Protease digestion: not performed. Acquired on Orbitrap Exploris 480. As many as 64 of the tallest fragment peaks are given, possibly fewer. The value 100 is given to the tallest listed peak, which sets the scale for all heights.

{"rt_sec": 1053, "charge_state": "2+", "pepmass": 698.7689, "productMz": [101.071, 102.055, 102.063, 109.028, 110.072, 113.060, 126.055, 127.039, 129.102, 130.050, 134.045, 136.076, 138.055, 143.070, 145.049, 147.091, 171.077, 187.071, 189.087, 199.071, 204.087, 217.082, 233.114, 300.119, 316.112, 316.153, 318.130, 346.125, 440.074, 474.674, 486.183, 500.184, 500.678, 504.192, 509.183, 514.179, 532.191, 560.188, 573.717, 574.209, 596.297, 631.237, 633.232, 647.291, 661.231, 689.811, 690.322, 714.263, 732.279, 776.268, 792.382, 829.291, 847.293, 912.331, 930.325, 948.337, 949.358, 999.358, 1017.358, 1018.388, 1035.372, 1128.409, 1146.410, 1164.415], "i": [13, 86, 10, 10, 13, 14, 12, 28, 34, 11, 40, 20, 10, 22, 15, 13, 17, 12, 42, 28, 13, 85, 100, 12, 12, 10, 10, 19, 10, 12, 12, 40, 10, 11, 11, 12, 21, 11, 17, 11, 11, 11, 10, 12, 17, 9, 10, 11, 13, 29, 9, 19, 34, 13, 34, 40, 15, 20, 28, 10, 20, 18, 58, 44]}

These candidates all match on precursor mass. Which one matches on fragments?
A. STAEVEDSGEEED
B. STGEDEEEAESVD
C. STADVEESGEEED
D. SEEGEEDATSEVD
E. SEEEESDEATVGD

Best fit: D

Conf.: high
Ions assigned: 134.045 (y_1), 233.114 (y_2), 217.082 (b_2), 346.125 (b_3), 532.191 (b_5), 661.231 (b_6), 776.268 (b_7), 847.293 (b_8), 948.337 (b_9), 1035.372 (b_10), 1164.415 (b_11), 199.071 (b_2-H2O), 514.179 (b_5-H2O), 829.291 (b_8-H2O), 930.325 (b_9-H2O), 1017.358 (b_10-H2O), 1146.410 (b_11-H2O), 189.087 (a_2), 318.130 (a_3), 504.192 (a_5), 633.232 (a_6), 187.071 (internal-EG), 316.112 (internal-EEG), 102.055 (immonium E)